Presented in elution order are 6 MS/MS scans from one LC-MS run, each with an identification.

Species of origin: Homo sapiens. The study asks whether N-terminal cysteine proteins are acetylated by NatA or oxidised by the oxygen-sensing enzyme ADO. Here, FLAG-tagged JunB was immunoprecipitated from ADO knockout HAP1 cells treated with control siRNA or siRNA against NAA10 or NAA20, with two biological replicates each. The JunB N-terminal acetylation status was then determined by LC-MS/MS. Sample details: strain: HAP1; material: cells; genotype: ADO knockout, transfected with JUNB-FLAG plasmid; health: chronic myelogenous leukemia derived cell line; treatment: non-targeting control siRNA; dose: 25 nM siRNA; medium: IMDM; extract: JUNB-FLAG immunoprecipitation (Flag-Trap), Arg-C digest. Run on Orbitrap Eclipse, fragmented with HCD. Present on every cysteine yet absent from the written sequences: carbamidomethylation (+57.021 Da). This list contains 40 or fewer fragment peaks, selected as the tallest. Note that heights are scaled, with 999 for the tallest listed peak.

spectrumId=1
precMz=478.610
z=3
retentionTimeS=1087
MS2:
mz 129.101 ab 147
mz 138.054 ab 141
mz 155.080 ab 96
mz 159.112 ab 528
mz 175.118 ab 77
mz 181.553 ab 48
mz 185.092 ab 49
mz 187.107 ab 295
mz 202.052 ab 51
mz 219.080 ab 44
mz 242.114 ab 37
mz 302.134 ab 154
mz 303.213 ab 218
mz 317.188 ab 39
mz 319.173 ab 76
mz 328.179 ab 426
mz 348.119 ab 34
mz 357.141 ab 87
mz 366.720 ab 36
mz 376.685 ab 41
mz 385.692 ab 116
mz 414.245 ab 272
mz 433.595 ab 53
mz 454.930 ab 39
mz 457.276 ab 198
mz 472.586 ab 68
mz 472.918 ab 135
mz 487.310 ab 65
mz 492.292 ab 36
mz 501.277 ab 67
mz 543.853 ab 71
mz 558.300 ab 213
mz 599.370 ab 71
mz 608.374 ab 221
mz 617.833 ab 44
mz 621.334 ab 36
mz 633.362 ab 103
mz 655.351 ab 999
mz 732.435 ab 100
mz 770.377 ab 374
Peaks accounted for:
175.118 y1 +R
303.213 y2 +K
633.362 y5 +SKD
317.188 y5^2+
732.435 y6 +V
366.720 y6^2+
487.310 y8^2+ +LK
543.853 y9^2+ +L
608.374 y10^2+ +E
454.930 y11^3+ +M(ox)
219.080 b2 +AM(ox)
348.119 b3 +E
599.370 y10-H2O^2+
155.080 b2-CH4SO
457.276 precursor-CH4SO^3+
Hits:
1. AM(ox)ELLKVSKDKR (prob. 0.99)
Intensity explained: 24%
Further peaks fit a co-eluting peptide: SVDPGSPAAR [z=2] - b2 187.107, b3 302.134, y4 414.245, y5 501.277, y6 558.300, y7 655.351, y8 770.377

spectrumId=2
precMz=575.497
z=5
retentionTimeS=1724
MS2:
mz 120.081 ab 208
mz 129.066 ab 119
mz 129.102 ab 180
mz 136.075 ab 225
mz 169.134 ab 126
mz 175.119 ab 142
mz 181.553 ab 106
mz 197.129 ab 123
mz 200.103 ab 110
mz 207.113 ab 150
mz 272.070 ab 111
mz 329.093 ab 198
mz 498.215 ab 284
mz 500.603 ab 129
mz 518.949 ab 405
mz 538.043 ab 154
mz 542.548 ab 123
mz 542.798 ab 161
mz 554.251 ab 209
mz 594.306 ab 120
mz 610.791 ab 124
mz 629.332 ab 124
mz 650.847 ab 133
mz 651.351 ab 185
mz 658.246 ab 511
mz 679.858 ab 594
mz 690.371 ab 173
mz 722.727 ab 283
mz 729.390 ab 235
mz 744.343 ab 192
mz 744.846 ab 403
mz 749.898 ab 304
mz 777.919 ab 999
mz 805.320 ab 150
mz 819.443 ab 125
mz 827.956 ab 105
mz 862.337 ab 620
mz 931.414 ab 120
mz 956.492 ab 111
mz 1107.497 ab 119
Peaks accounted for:
175.119 y1 +R
197.129 y5^3+
819.443 y7 +DD
956.492 y8 +H
629.332 y11^2+ +TTV
679.858 y12^2+ +T
729.390 y13^2+ +V
777.919 y14^2+ +P
518.949 y14^3+
200.103 b2 +AQ
1107.497 b10
554.251 b10^2+
610.791 b11^2+ +I
120.081 imm F
Hits:
1. AQSKGCFQAEIVPVTTTVHDDKGTKR (prob. 0.90)
Intensity explained: 40%

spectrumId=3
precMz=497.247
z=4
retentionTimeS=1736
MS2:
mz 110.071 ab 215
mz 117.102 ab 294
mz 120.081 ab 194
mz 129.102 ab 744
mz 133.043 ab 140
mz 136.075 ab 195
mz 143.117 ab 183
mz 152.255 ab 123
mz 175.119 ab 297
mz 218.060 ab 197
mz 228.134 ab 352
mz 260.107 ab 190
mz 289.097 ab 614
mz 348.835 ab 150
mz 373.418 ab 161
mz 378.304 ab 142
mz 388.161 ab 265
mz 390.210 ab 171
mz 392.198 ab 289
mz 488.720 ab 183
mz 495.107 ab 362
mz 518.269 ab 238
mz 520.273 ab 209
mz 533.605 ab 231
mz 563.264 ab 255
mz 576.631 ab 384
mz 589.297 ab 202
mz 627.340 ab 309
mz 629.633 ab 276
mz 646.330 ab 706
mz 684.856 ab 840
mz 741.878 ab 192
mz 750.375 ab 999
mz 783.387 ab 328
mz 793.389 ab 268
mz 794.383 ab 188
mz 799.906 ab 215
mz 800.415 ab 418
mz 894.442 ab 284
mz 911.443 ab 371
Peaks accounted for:
175.119 y1 +R
390.210 y4 +GGT
518.269 y6 +GA
589.297 y7 +A
646.330 y8 +G
783.387 y9 +H
392.198 y9^2+
911.443 y10 +Q
520.273 y11^2+ +K
627.340 y13^2+ +TL
684.856 y14^2+ +D
750.375 y15^2+ +M
799.906 y16^2+ +V
533.605 y16^3+
629.633 y19^3+ +CGA
260.107 b2 +VC
388.161 b4 +GA
218.060 int(CG)
228.134 int(GAV)
289.097 int(CGA)
110.071 imm H
133.043 imm C(cam)
Hits:
1. VCGAVMDTLKQHGAGAGGTR (prob. 0.99)
Intensity explained: 62%

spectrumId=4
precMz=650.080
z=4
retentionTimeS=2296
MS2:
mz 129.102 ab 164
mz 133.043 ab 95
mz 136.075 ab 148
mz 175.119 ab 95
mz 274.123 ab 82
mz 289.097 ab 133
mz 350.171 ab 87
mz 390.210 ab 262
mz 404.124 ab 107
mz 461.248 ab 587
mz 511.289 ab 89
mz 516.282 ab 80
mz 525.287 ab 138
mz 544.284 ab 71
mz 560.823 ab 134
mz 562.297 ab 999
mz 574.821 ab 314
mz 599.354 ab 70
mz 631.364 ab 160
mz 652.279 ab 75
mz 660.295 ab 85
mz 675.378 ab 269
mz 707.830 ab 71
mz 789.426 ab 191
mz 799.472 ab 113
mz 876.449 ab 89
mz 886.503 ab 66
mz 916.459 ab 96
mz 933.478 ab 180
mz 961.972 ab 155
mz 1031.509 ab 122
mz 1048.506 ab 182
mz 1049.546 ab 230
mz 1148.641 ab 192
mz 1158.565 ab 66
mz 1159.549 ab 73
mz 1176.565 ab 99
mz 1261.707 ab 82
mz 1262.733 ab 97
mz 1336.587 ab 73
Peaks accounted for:
175.119 y1 +R
390.210 y3 +SQ
461.248 y4 +A
562.297 y5 +T
675.378 y6 +L
789.426 y7 +N
876.449 y8 +S
933.478 y9 +G
1048.506 y10 +D
1176.565 y11 +Q
1336.587 y12 +C
599.354 b6
799.472 b8 +TV
886.503 b9 +S
525.287 b10^2+ +Y
1148.641 b11 +V
574.821 b11^2+
1261.707 b12 +I
631.364 b12^2+
961.972 b18^2+
544.284 y5-H2O
916.459 y9-NH3
1158.565 y11-H2O
1159.549 y11-NH3
660.295 y12-NH3^2+
516.282 b10-H2O^2+
274.123 int(IC)
289.097 int(CQ)
350.171 int(VSY)
404.124 int(CQD)
133.043 imm C(cam)
136.075 imm Y
Hits:
1. KVKAGDTVSYVICQDGSNLTASQR (prob. 0.99)
Intensity explained: 85%

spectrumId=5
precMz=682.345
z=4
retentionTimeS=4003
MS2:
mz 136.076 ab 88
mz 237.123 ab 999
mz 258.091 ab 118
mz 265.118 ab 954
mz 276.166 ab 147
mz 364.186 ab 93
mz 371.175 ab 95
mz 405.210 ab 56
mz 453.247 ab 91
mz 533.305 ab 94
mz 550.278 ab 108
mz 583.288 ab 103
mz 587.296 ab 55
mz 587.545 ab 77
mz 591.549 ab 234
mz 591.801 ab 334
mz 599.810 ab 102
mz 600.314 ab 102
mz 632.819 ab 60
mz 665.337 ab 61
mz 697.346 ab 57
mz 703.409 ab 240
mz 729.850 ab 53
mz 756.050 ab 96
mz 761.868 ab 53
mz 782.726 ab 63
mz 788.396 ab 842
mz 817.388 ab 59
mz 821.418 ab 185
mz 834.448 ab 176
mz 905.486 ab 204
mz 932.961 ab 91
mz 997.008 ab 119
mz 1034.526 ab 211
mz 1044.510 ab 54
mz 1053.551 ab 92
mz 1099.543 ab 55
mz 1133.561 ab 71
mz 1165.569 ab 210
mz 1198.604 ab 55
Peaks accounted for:
276.166 y2 +TR
405.210 y3 +E
533.305 y4 +K
703.409 y6 +GI
834.448 y7 +M
905.486 y8 +A
453.247 y8^2+
1034.526 y9 +E
1165.569 y10 +M
583.288 y10^2+
632.819 y11^2+ +V
697.346 y12^2+ +E
761.868 y13^2+ +E
932.961 y16^2+ +TLQ
997.008 y17^2+ +K
1053.551 y18^2+ +L
1133.561 y19^2+ +C
756.050 y19^3+
788.396 y20^3+ +P
591.549 y20^4+
821.418 y21^3+ +V
265.118 b2 +TY
364.186 b3 +V
817.388 y14-NH3^2+
237.123 a2
258.091 int(PC)
371.175 int(PCL)
600.314 int(PCLKT)
136.076 imm Y
591.801 y20^4+ 13C
Hits:
1. TYVPCLKTLQEEVMEAMGIKETR (prob. 0.99)
Intensity explained: 90%

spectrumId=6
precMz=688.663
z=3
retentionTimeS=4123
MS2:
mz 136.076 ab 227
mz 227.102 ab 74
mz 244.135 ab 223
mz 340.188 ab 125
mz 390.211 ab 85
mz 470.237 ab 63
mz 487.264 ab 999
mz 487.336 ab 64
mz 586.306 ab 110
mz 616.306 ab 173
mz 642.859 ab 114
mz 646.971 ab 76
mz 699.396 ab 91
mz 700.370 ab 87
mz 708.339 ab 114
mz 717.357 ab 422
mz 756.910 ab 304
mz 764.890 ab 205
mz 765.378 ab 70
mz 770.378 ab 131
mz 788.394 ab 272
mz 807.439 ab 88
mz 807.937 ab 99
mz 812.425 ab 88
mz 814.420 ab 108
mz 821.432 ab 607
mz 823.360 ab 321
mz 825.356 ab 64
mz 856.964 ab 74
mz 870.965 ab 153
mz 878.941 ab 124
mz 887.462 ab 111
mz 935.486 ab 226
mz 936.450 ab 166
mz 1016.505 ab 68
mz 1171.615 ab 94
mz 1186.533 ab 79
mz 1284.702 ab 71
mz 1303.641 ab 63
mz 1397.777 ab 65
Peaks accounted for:
708.339 y5
823.360 y6 +D
936.450 y7 +I
1186.533 y9 +SY
821.432 y13^2+
765.378 b6
812.425 y13-H2O^2+
136.076 imm Y
Hits:
1. DCFKTIISYIDEQFER (prob. 0.90)
Intensity explained: 25%